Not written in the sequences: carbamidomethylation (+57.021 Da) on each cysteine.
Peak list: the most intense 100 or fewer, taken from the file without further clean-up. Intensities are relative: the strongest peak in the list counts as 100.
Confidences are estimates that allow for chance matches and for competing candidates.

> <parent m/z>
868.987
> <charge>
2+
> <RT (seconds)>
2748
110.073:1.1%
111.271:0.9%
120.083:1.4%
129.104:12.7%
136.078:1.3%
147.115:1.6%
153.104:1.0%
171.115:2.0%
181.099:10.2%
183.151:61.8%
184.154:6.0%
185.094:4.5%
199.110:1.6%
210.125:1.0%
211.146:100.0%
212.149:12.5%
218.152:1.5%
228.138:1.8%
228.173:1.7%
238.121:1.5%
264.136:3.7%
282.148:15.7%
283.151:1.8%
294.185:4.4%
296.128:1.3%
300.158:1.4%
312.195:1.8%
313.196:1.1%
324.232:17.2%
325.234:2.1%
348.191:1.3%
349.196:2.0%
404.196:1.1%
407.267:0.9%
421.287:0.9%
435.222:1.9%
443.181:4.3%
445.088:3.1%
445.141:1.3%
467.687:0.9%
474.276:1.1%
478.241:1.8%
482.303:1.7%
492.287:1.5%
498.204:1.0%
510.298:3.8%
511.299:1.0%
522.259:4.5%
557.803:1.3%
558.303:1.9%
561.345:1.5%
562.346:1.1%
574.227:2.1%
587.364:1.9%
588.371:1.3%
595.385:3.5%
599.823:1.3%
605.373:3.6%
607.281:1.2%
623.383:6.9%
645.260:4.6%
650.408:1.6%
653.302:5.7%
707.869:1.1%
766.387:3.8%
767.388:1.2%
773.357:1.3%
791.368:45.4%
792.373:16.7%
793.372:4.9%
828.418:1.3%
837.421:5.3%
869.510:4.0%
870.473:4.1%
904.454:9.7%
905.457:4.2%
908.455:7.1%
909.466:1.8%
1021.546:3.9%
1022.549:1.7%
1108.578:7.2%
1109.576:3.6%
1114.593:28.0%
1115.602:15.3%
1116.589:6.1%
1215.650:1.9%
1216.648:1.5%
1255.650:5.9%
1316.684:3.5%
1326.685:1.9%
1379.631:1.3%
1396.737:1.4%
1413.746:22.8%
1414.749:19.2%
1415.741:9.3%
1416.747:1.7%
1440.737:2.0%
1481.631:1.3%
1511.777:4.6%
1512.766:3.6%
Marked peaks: y1-H2O (129.104) | y1 (147.115) | internal PT-CO (171.115) | internal PT-H2O (181.099) | a2 (183.151) | a2 isotope (184.154) | internal PS (185.094) | internal PT (199.110) | b2 (211.146) | b2 isotope (212.149) | y2 (218.152) | internal PTT-H2O (282.148) | internal PTT-H2O isotope (283.151) | internal IPT-H2O (294.185) | internal PTT (300.158) | internal IPT (312.195) | b3 (324.232) | b3 isotope (325.234) | y3 (349.196) | b4 (421.287) | internal PSEE (443.181) | y4 (478.241) | internal PTTPI (510.298) | internal PTTPI isotope (511.299) | y10++ (557.803) | internal PSEEM (574.227) | a6 (595.385) | b6-H2O (605.373) | y5 (607.281) | b6 (623.383) | internal PSEEMA (645.260) | y7-H2O (773.357) | y7 (791.368) | y7 isotope (792.373) | y7 2nd isotope (793.372) | y8 (904.454) | y8 isotope (905.457) | y10 (1114.593) | y10 isotope (1115.602) | y11 (1215.650) | y11 isotope (1216.648) | y12 (1316.684) | y13 (1413.746) | y13 isotope (1414.749) | y13 2nd isotope (1415.741) | y13 3rd isotope (1416.747)
Candidate: PLIPTTPIIPSEEMAK
Estimated probability: 0.99
Calculated monoisotopic mass: 1735.9430 Da; Protein's organism: Homo sapiens; Measured neutral mass: 1735.959 Da

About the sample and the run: The material is from Homo sapiens. Ions fragmented via HCD.